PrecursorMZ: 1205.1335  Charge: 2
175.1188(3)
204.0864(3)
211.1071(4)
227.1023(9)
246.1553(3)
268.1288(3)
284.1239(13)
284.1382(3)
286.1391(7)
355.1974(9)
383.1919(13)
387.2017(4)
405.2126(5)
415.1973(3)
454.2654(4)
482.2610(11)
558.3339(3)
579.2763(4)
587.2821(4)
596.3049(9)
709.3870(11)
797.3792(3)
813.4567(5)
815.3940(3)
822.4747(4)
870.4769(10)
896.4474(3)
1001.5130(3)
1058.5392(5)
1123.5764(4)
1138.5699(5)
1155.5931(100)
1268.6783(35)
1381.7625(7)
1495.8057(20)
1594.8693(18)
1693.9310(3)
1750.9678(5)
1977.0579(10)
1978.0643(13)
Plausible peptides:
* EVGFPEGVVNILPGMGPSAGAAIAR [99%]
Elemental formula: C107H173N29O32S
Calculated mass: 2408.2522 Da
Mass error: +0.1 ppm
Intensity explained: 87%
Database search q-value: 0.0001
Measured neutral mass: 2408.252 Da
Ion assignments:
175.12: y1
211.11: b2-H2O
227.10: internal PE
246.16: y2
268.13: b3-H2O
284.12: internal PEG
286.14: b3
383.19: internal PEGV
415.20: b4-H2O
482.26: internal PEGVV
558.33: y6
596.30: internal PEGVVN
797.38: b8-H2O
813.46: y9
815.39: b8
870.48: y10
896.45: b9-H2O
1001.51: y11
1058.54: y12
1123.58: b11-H2O
1138.57: y13-NH3
1155.59: y13
1268.68: y14
1381.76: y15
1495.81: y16
1594.87: y17
1693.93: y18
1750.97: y19
1977.06: y21
1978.06: y21+i

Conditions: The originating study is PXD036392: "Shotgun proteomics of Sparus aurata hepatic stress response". Sample species: Sparus aurata. Recorded for this sample: material: liver; trial: overcrowding; time: 54 days. Digestion was done with trypsin. The mass spectrometer used for acquisition was Q Exactive.